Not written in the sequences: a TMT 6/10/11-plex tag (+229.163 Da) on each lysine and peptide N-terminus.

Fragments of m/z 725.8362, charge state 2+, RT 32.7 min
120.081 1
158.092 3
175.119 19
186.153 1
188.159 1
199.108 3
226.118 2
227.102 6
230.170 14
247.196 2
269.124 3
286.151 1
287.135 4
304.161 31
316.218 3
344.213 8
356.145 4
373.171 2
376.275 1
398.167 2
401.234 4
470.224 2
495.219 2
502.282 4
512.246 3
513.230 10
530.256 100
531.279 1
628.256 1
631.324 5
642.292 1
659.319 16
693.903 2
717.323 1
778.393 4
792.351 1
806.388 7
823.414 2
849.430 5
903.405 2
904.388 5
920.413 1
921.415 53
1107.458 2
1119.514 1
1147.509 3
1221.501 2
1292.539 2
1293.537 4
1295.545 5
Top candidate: NGEEFDPEER [0.99]
Modified residues: only the fixed ones | Chemical formula: C58[13C]4H92N15[15N]O24 | Monoisotopic mass: 1449.6575 Da | Precursor mass error: +0.2 ppm | Explained intensity: 89% | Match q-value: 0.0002 | Protein match: Protein Obscurin (Obsc, A8DYP0) | Species: Drosophila melanogaster
Assigned peaks:
120.081	imm F
158.092	y1-NH3
175.119	y1
199.108	int PE-CO
227.102	int PE
230.170	tag ion
286.151	y2-H2O
287.135	y2-NH3
304.161	y2
316.218	a1
344.213	b1
356.145	int PEE
401.234	b2
502.282	a3
512.246	y4-H2O
513.230	y4-NH3
530.256	y4
628.256	y5-NH3
631.324	a4
642.292	b4-NH3
659.319	b4
717.323	precursor-NH3²⁺
778.393	a5
792.351	y6
806.388	b5
903.405	b6-H2O
904.388	b6-NH3
921.415	b6
1107.458	y9
1119.514	a8
1147.509	b8

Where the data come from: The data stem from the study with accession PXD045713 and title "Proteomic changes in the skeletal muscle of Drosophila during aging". Taxonomy: Drosophila melanogaster. Conditions of this sample: run type: fraction series; strain: w1118; material: thorax (skeletal muscle), male; mixed conditions: age 1 week and 8 weeks; fraction: 10. The protease used was trypsin. Fragmentation was carried out by HCD, with Orbitrap Fusion as the instrument.